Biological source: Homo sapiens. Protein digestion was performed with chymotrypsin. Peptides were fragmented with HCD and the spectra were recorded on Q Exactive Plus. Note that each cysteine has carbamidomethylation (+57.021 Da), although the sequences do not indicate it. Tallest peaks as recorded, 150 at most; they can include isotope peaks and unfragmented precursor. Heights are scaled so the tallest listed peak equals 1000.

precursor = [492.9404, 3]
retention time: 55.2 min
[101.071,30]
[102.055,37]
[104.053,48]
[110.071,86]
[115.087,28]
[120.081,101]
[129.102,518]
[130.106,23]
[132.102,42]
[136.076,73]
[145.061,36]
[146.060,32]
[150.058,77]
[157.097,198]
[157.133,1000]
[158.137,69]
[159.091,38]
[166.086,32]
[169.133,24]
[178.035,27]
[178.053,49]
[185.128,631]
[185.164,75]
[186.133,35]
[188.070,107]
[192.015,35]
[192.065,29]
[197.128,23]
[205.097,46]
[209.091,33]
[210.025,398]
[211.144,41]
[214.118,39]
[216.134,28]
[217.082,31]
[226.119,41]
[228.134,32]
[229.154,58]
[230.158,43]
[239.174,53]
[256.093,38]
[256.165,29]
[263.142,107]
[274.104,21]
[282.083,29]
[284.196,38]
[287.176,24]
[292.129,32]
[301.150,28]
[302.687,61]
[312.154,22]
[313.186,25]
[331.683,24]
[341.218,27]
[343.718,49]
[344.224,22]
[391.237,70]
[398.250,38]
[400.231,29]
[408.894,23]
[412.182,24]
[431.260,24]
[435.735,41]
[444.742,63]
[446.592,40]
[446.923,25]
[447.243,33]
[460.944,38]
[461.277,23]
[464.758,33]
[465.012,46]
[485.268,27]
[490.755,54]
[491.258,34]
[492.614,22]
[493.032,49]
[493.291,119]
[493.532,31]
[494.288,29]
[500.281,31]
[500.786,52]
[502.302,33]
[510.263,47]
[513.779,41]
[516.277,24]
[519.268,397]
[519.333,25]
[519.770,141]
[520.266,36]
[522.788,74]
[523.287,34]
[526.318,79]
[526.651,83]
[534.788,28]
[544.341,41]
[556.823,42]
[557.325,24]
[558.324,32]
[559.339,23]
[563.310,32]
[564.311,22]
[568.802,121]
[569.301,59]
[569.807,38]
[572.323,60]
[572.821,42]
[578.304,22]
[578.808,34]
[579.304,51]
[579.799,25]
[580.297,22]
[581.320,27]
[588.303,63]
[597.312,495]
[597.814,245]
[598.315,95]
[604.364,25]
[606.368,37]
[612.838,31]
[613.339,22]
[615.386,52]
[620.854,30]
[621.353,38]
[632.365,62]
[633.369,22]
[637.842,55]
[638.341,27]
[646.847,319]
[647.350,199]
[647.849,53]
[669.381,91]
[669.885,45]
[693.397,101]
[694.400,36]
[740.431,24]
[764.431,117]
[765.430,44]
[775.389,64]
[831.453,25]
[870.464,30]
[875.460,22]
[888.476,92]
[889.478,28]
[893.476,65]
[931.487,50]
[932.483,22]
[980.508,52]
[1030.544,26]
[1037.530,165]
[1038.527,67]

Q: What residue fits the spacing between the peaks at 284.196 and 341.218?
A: gap=57.022; residue=glycine (G); residue mass=57.021

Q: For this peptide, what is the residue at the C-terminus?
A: Methionine [M].

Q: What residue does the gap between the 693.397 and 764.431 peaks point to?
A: Between the peaks lies a gap of 71.034, matching alanine (A), for which the residue mass is 71.037.

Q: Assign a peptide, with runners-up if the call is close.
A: ALVGVGSEASSKKLM 99%

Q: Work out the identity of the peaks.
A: [(102.055, "imm E"), (104.053, "imm M"), (129.102, "int VG-CO"), (130.106, "int VG-CO isotope"), (145.061, "int GS"), (150.058, "y1"), (157.097, "int VG"), (157.133, "a2"), (158.137, "a2 isotope"), (185.128, "b2"), (186.133, "b2 isotope"), (214.118, "int GVG"), (216.134, "int SK"), (217.082, "int SE"), (256.093, "int GSE-H2O"), (256.165, "int VGV"), (263.142, "y2"), (274.104, "int GSE"), (284.196, "b3"), (301.150, "int GVGS"), (313.186, "int VGVG"), (341.218, "b4"), (391.237, "y3"), (431.260, "int SSKK"), (447.243, "y8(2+)"), (490.755, "y9(2+)"), (491.258, "y9(2+) isotope"), (502.302, "y4-NH3"), (510.263, "y10-H2O(2+)"), (519.268, "y10(2+)"), (519.333, "y4"), (519.770, "y10(2+) isotope"), (534.788, "b12-H2O(2+)"), (568.802, "y11(2+)"), (569.301, "y11(2+) isotope"), (569.807, "y11(2+) 2nd isotope"), (588.303, "y12-H2O(2+)"), (597.312, "y12(2+)"), (597.814, "y12(2+) isotope"), (598.315, "y12(2+) 2nd isotope"), (606.368, "y5"), (637.842, "y13-H2O(2+)"), (638.341, "y13-H2O(2+) isotope"), (646.847, "y13(2+)"), (647.350, "y13(2+) isotope"), (647.849, "y13(2+) 2nd isotope"), (693.397, "y6"), (694.400, "y6 isotope"), (764.431, "y7"), (765.430, "y7 isotope"), (875.460, "y8-H2O"), (893.476, "y8"), (980.508, "y9"), (1037.530, "y10"), (1038.527, "y10 isotope")]

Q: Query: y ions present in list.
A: y1, y2, y3, y4, y5, y6, y7, y8, y9, y10, y11, y12 and y13.

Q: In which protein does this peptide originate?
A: Cleavage and polyadenylation specificity factor subunit 6 (CPSF6, Q16630), residues 127 to 141.